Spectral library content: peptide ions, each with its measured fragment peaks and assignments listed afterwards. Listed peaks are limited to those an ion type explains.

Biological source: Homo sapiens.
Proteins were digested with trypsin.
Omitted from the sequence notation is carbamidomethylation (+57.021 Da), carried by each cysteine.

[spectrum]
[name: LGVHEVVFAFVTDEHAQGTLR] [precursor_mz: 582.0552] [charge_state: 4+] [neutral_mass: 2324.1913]
1127.545 / 29 (y10); 1026.512 / 9 (y9); 952.528 / 19 (b9); 911.475 / 7 (y8); 881.488 / 28 (b8); 796.382 / 8 (y14^2); 782.422 / 30 (y7); 734.420 / 50 (b7);
722.867 / 10 (y13^2); 687.344 / 32 (y12^2); 678.342 / 12 (y12-H2O^2); 645.370 / 100 (y6); 635.350 / 36 (b6); 613.810 / 22 (y11^2); 607.358 / 11 (a6); 574.327 / 62 (y5);
564.272 / 66 (y10^2); 557.293 / 8 (y5-NH3); 555.768 / 17 (y10-NH3^2); 555.264 / 15 (y10-H2O^2); 536.283 / 67 (b5); 513.750 / 29 (y9^2); 483.187 / 7 (internal TDEH); 466.203 / 7 (internal EHAQ);
465.249 / 8 (internal VHEV); 456.244 / 9 (y8^2); 446.271 / 39 (y4); 428.254 / 9 (y4-H2O); 419.230 / 7 (internal AFVT); 391.712 / 8 (y7^2)
Est. probability: 0.99